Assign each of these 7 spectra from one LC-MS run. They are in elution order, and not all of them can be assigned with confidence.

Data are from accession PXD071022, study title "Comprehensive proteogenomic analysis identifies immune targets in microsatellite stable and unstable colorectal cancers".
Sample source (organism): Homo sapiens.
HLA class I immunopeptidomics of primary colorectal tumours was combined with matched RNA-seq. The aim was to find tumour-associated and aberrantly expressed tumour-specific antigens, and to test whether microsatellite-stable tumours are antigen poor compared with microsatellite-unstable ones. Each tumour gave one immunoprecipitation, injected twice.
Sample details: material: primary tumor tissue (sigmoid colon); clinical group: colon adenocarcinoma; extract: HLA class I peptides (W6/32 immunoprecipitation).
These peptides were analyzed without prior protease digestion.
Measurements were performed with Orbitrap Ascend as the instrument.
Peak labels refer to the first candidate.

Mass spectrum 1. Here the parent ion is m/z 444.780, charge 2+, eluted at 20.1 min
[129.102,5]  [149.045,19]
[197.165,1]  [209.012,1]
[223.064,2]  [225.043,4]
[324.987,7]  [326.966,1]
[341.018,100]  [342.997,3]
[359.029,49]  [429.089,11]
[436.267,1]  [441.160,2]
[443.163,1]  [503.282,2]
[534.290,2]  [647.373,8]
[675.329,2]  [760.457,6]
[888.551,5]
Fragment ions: 534.29 = y6 | 647.37 = y7 | 760.46 = y8 | 129.10 = y1-H2O | 436.27 = parent-NH3^2 | 888.55 = parent
Peptide matches: {"KLLSAGATK": "fair", "KLLAGASTK": "speculative"}
Another sequence also explains some of the peaks.

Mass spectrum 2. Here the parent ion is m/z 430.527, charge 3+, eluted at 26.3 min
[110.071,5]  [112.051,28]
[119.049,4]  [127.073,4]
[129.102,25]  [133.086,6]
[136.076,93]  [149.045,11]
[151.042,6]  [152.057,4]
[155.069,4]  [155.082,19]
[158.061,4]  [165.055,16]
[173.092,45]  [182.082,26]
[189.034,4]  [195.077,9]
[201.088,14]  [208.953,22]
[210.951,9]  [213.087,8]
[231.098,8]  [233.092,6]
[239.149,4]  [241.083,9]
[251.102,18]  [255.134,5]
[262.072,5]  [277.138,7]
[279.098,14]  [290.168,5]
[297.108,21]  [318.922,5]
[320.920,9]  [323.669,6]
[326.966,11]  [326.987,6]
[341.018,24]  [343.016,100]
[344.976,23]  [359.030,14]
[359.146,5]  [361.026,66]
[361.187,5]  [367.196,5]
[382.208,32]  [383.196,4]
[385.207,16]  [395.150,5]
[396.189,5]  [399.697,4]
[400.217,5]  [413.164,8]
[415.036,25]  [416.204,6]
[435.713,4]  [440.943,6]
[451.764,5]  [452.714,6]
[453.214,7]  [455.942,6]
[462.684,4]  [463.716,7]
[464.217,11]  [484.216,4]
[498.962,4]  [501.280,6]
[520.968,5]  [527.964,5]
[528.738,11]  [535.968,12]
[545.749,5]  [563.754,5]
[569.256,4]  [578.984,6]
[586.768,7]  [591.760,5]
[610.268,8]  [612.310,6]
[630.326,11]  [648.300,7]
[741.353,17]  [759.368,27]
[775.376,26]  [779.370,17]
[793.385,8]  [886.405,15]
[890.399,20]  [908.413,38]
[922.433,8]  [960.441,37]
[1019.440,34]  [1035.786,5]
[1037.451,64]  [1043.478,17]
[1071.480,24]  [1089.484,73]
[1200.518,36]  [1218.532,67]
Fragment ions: 182.08 = y1 | 297.11 = y2 | 416.20 = y6^2 | 960.44 = y7 | 1089.48 = y8 | 1218.53 = y9 | 201.09 = b2 | 279.10 = y2-H2O | 1071.48 = y8-H2O | 1200.52 = y9-H2O | 545.75 = b9-H2O^2 | 173.09 = a2 | 501.28 = int(ERSK) | 136.08 = imm. Y
Peptide matches: {"AEEERSKYDY": "firm"}
Elemental formula: C55H80N14O22

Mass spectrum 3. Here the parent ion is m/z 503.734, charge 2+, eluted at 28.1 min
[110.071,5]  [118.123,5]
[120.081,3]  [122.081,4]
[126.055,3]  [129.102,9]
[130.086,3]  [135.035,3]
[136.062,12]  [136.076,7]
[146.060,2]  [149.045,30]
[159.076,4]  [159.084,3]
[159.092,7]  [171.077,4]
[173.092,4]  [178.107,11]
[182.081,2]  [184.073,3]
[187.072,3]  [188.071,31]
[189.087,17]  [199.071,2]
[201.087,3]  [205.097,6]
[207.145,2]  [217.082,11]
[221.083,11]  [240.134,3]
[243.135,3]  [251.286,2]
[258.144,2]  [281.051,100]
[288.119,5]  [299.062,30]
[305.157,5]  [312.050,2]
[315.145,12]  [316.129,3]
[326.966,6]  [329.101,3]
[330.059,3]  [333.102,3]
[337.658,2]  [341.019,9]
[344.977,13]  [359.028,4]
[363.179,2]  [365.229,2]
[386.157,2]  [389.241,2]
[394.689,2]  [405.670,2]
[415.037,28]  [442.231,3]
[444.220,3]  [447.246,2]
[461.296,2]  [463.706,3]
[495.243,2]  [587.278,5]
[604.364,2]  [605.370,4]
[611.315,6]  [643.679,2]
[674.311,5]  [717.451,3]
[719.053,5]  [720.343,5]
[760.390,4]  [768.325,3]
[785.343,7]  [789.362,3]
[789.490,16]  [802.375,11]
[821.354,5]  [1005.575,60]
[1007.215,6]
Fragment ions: 205.10 = y1 | 258.14 = b2 | 587.28 = b6 | 674.31 = b7 | 337.66 = b7^2 | 802.38 = b8 | 315.15 = y2-H2O | 316.13 = y2-NH3 | 240.13 = b2-H2O | 785.34 = b8-NH3 | 159.09 = imm. W
Peptide matches: {"KESAGNSQW": "good"}
Elemental formula: C42H63N13O16

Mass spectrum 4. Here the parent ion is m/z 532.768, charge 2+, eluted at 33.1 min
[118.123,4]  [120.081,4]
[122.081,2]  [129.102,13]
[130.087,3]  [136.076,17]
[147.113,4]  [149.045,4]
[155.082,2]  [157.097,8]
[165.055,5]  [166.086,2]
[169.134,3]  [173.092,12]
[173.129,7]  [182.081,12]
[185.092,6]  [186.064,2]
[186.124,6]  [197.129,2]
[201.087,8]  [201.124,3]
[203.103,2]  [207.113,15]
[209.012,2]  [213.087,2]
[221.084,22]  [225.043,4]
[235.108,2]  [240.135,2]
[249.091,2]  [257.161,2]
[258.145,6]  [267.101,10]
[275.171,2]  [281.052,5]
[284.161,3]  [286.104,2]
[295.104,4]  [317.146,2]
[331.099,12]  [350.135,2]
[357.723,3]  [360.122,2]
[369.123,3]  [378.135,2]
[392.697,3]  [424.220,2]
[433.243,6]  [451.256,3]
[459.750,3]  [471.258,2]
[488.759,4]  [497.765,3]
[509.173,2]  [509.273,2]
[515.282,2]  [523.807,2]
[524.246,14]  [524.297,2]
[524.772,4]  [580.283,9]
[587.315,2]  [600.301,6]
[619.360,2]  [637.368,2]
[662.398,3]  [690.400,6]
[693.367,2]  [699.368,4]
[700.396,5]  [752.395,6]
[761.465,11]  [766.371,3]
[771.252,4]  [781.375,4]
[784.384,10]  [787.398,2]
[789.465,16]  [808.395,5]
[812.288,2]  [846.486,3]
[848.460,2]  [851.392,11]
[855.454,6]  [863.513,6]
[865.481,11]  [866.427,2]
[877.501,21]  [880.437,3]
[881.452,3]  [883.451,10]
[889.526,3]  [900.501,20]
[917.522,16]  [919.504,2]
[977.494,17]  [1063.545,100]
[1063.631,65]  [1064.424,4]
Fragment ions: 182.08 = y1 | 781.38 = y6 | 880.44 = y7 | 977.49 = y8 | 185.09 = b2 | 284.16 = b3 | 784.38 = b7 | 392.70 = b7^2 | 883.45 = b8 | 766.37 = b7-H2O | 866.43 = b8-NH3 | 157.10 = a2 | 855.45 = a8 | 136.08 = imm. Y
Peptide matches: {"SPVENKEVY": "firm"}
Elemental formula: C47H73N11O17
Probably co-isolated: AELDKTNKF, charge 2, m/z 533.28; its peaks: 166.09 = y1 | 201.09 = b2 | 509.27 = y4 | 637.37 = y5 | 752.40 = y6 | 865.48 = y7

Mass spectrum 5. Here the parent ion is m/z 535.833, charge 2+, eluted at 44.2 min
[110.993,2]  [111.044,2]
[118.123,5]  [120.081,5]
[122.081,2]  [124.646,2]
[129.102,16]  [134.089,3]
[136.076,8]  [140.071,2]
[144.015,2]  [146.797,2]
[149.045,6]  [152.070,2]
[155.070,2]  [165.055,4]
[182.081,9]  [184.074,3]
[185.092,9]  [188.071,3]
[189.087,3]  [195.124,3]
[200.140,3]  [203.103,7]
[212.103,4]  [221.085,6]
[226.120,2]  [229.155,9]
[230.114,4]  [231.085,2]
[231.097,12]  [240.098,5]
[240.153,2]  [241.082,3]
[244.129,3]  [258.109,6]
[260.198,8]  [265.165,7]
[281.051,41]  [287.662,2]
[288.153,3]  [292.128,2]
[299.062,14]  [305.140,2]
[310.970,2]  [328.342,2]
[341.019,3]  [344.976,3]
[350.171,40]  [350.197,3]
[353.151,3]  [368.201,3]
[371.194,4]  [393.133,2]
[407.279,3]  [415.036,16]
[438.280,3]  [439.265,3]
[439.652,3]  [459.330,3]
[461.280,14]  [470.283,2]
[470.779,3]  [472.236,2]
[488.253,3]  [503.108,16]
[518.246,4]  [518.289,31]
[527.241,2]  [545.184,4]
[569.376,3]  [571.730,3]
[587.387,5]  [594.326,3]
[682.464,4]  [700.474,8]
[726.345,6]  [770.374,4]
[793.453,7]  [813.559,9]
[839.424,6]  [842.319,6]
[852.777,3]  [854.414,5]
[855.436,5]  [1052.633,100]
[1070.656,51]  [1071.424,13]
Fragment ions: 260.20 = y2 | 459.33 = y4 | 587.39 = y5 | 700.47 = y6 | 813.56 = y7 | 407.28 = y7^2 | 258.11 = b2 | 371.19 = b3 | 470.28 = b8^2 | 240.10 = b2-H2O | 241.08 = b2-NH3 | 594.33 = b5-H2O | 793.45 = b7-H2O | 461.28 = b8-H2O^2 | 230.11 = a2 | 1070.66 = parent
Peptide matches: {"QELIQAKKL": "good"}
Elemental formula: C48H87N13O14

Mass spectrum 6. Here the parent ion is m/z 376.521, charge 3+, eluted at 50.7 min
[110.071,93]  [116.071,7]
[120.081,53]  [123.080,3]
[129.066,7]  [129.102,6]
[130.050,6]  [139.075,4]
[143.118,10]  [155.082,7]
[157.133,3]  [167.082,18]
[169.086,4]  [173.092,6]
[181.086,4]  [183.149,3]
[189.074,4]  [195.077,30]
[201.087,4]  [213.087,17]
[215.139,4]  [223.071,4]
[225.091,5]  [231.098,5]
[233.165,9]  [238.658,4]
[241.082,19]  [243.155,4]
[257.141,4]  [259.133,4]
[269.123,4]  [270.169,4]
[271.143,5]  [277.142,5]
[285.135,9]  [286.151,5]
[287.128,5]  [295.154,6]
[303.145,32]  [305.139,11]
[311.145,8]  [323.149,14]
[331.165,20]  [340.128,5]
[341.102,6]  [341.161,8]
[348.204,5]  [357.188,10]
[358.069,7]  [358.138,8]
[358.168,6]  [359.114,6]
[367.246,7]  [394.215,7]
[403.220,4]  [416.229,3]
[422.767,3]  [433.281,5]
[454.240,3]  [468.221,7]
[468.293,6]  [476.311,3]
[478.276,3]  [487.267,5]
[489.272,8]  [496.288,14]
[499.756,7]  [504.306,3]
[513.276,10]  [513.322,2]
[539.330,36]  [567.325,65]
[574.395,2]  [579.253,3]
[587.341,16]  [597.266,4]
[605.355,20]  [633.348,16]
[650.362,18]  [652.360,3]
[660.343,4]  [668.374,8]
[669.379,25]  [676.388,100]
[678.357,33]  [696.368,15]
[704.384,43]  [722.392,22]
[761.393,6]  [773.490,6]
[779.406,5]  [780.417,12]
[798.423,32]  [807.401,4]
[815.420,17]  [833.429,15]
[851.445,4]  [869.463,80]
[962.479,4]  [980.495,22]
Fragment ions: 303.15 = y2 | 416.23 = y3 | 513.28 = y4 | 257.14 = y4^2 | 669.38 = y5 | 798.42 = y6 | 869.46 = y7 | 499.76 = y8^2 | 962.48 = b8 | 285.14 = y2-H2O | 652.36 = y5-NH3 | 780.42 = y6-H2O | 851.45 = y7-H2O | 980.50 = y8-H2O | 241.08 = b2-H2O | 597.27 = b5-H2O | 807.40 = b7-H2O | 231.10 = a2 | 348.20 = int(PLH) | 357.19 = int(AER) | 367.25 = int(RPL) | 454.24 = int(AERP) | 496.29 = int(ERPL) | 504.31 = int(RPLH) | 110.07 = imm. H | 120.08 = imm. F
Peptide matches: {"EEAERPLHF": "firm"}
Elemental formula: C50H74N14O16

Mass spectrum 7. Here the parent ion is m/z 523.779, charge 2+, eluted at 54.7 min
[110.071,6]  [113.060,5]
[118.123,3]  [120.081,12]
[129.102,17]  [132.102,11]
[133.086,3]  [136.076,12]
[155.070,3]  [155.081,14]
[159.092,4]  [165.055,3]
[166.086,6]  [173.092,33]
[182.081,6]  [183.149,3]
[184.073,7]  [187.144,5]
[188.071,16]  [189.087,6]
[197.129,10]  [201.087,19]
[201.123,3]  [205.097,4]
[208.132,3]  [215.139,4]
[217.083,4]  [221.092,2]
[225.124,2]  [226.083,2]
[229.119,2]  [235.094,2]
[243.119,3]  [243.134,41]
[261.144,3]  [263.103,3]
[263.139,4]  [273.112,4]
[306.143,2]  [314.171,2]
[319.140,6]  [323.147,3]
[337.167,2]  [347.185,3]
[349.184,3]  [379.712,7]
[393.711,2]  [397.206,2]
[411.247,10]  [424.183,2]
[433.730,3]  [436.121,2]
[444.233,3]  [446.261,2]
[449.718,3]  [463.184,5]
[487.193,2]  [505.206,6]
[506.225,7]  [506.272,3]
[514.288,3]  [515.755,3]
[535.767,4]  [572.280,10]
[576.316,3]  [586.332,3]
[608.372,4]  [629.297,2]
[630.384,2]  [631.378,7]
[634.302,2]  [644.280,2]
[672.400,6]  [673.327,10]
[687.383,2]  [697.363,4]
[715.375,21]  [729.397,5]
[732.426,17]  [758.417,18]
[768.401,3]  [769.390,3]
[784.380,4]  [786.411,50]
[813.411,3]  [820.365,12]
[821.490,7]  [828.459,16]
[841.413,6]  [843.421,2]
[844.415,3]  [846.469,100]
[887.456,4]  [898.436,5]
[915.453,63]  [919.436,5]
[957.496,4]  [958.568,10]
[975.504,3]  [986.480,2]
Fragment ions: 132.10 = y1 | 261.14 = y2 | 631.38 = y5 | 732.43 = y6 | 846.47 = y7 | 975.50 = y8 | 201.09 = b2 | 572.28 = b5 | 673.33 = b6 | 337.17 = b6^2 | 786.41 = b7 | 393.71 = b7^2 | 915.45 = b8 | 243.13 = y2-H2O | 828.46 = y7-H2O | 957.50 = y8-H2O | 768.40 = b7-H2O | 769.39 = b7-NH3 | 449.72 = b8-NH3^2 | 173.09 = a2 | 758.42 = a7 | 887.46 = a8 | 187.14 = int(TL-CO) | 197.13 = int(TL-H2O) | 215.14 = int(TL)
Peptide matches: {"AENTRTLEL": "firm"}
Elemental formula: C43H75N13O17
Probably co-isolated: KVADMALHY, charge 2, m/z 524.27; its peaks: 182.08 = y1 | 319.14 = y2 | 634.30 = y5 | 729.40 = b7 | 820.37 = y7 | 919.44 = y8